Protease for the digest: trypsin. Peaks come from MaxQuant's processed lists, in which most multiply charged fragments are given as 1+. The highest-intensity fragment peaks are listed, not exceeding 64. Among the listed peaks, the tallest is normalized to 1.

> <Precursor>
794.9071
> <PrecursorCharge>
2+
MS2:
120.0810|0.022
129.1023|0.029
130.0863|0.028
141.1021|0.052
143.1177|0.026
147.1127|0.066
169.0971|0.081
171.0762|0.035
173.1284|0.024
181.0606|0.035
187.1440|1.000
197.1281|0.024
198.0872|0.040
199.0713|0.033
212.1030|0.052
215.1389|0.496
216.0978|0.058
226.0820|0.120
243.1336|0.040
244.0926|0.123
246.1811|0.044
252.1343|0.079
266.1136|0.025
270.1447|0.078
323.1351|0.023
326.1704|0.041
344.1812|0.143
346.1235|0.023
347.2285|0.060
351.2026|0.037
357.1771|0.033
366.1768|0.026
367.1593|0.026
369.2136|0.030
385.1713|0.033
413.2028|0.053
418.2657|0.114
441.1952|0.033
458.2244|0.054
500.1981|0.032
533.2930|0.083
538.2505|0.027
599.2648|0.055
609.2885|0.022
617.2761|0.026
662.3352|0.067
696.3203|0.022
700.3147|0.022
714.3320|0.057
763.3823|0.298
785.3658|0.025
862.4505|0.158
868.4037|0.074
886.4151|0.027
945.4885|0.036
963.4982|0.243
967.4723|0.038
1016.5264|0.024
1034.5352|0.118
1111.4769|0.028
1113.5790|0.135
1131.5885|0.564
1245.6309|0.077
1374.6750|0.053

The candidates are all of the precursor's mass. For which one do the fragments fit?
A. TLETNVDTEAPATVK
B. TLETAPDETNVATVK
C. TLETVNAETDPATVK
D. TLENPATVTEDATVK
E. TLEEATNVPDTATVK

D. Ion matches (b and y): 8 for A, 8 for B, 8 for C, 16 for D and 8 for E.

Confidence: confident, 99%
Marked peaks:
129.1023 → y1-18
130.0863 → y1-17
141.1021 → internal-PA-28
147.1127 → y1
169.0971 → internal-PA
187.1440 → a2
197.1281 → b2-18
212.1030 → internal-NP
215.1389 → b2
216.0978 → internal-EN-28
226.0820 → internal-EN-18
243.1336 → internal-LE
244.0926 → internal-EN
246.1811 → y2
252.1343 → internal-PAT-18
270.1447 → internal-PAT
326.1704 → b3-18
344.1812 → b3
346.1235 → internal-TED
347.2285 → y3
357.1771 → internal-LEN
369.2136 → internal-PATV
418.2657 → y4
441.1952 → b4-17
458.2244 → b4
533.2930 → y5
538.2505 → b5-17
609.2885 → b6-17
662.3352 → y6
763.3823 → y7
862.4505 → y8
945.4885 → y9-18
963.4982 → y9
1016.5264 → y10-18
1034.5352 → y10
1113.5790 → y11-18
1131.5885 → y11
1245.6309 → y12
1374.6750 → y13